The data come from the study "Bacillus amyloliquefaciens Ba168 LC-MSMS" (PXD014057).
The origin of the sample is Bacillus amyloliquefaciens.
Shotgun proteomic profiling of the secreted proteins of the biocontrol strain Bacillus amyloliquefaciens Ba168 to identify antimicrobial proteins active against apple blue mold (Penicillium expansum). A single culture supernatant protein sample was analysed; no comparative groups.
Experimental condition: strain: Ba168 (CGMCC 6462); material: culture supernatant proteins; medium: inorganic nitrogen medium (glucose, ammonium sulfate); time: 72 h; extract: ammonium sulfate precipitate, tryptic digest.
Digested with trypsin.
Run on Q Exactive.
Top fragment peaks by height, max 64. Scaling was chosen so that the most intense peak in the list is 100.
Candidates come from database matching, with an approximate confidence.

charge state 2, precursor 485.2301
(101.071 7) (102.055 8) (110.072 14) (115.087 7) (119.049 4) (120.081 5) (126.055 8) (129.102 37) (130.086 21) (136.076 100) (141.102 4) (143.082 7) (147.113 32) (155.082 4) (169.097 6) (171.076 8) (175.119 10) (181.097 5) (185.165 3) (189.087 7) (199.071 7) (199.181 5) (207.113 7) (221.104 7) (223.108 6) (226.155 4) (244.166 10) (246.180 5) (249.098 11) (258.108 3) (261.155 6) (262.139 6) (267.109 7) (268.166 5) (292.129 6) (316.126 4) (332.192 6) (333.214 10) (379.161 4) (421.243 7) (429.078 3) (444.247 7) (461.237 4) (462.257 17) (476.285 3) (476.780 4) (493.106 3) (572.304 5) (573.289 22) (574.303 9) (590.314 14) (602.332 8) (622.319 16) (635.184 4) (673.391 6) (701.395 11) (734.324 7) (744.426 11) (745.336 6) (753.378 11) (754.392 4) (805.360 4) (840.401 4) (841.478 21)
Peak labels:
147.11,y1
246.18,y2
333.21,y3
462.26,y4
590.31,y5
753.38,y6
840.40,y7
129.10,y1-H2O
130.09,y1-NH3
444.25,y4-H2O
572.30,y5-H2O
573.29,y5-NH3
199.07,b2-H2O
102.06,a1
189.09,a2
258.11,int(QE)
292.13,int(YQ)
379.16,int(SYQ)
101.07,immonium Q
136.08,immonium Y
Best hit: ESYQESVK - very high
Modifications: none
Theoretical neutral mass: 968.4451 Da
Mass error: +0.6 ppm
Explained intensity: 52%
Backbone bonds with an ion: 7 of 7
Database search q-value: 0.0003
Protein match: Stage IV sporulation protein A (spoIVA, A0A1Y0X9H0)
Taxon: Bacillus amyloliquefaciens
Precursor neutral mass: 968.446 Da
Order taken from the database: none
Further peaks fit a co-eluting peptide: KPAVLEAGGK [z=2] - b2 226.16, y3 261.16, y4 332.19, y5 461.24, y7 673.39, y8 744.43, y9 841.48